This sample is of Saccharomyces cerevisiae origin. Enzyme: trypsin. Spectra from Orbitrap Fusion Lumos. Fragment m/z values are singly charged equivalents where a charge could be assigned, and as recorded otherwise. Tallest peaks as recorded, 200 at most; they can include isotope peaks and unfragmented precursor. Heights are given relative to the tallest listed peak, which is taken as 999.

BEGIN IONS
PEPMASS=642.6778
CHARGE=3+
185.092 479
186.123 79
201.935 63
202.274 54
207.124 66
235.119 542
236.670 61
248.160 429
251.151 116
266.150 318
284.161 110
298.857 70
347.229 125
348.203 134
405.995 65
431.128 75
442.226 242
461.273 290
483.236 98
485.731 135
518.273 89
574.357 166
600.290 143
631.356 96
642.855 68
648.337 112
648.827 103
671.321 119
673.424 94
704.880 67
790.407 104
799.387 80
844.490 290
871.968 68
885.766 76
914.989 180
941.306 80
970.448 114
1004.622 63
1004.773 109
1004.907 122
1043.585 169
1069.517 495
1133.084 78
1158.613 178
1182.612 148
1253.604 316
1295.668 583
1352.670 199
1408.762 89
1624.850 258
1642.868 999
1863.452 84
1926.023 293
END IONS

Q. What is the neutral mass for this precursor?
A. Result 1925.012 Da; calc: (m/z − 1.00728) × 3.

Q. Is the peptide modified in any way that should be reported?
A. None.

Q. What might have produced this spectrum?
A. PSVPHLHDAQGNVINVTK - 99%

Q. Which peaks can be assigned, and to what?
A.
- y2, 248.160
- y3, 347.229
- y4, 461.273
- y5, 574.357
- y6, 673.424
- y8, 844.490
- y10, 1043.585
- y11, 1158.613
- y12, 1295.668
- y12^2+, 648.337
- y13, 1408.762
- y13^2+, 704.880
- y15, 1642.868
- y17^2+, 914.989
- b2, 185.092
- b3, 284.161
- b5, 518.273
- b6, 631.356
- b8^2+, 442.226
- b12, 1253.604
- b13, 1352.670
- b15^2+, 790.407
- y15-18, 1624.850
- b3-18, 266.150
- prec, 1926.023
- internal PH-28, 207.124
- internal PH, 235.119
- internal HL, 251.151
- internal PHL, 348.203
- internal PHLHD, 600.290

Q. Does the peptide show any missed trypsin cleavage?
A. No missed sites.

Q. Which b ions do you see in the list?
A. b2, b3, b5, b6, b8, b12, b13 and b15.